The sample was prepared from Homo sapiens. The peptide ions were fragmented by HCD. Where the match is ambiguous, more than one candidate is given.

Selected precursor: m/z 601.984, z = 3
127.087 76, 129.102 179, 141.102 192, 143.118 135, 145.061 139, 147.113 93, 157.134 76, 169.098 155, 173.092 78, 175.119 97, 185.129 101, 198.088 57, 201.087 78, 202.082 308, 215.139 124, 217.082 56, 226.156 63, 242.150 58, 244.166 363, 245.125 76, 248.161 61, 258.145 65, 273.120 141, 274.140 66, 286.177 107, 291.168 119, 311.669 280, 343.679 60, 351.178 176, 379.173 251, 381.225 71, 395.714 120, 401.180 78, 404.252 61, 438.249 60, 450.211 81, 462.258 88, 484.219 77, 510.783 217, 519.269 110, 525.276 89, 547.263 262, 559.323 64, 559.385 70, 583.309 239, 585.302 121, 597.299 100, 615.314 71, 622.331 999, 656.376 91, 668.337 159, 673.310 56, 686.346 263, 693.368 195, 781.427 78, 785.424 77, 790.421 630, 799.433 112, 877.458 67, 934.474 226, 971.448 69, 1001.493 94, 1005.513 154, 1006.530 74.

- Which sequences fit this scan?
  SGGAQTLALAGSPAPSGHPK - 99%

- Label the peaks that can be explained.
  147.113 y1 | 244.166 y2 | 381.225 y3 | 438.249 y4 | 525.276 y5 | 622.331 y6 | 311.669 y6(2+) | 693.368 y7 | 790.421 y8 | 395.714 y8(2+) | 877.458 y9 | 934.474 y10 | 1005.513 y11 | 145.061 b2 | 202.082 b3 | 273.120 b4 | 401.180 b5 | 615.314 b7 | 686.346 b8 | 799.433 b9 | 129.102 y1-18 | 226.156 y2-18 | 484.219 b6-18 | 597.299 b7-18 | 668.337 b8-18 | 781.427 b9-18 | 245.125 a4 | 141.102 internal-PA-28 | 157.134 internal-LA-28 | 169.098 internal-PA | 185.129 internal-LA | 215.139 internal-TL | 242.150 internal-LAG | 286.177 internal-TLA | 379.173 internal-PSGH | 547.263 internal-PAPSGH

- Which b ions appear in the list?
  b2, b3, b4, b5, b7, b8 and b9.

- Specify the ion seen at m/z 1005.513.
  Peak at m/z 1005.513, assigned y11: the last 11 residues (AGSPAPSGHPK), charge 1+.

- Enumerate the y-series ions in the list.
  y1, y2, y3, y4, y5, y6, y7, y8, y9, y10 and y11.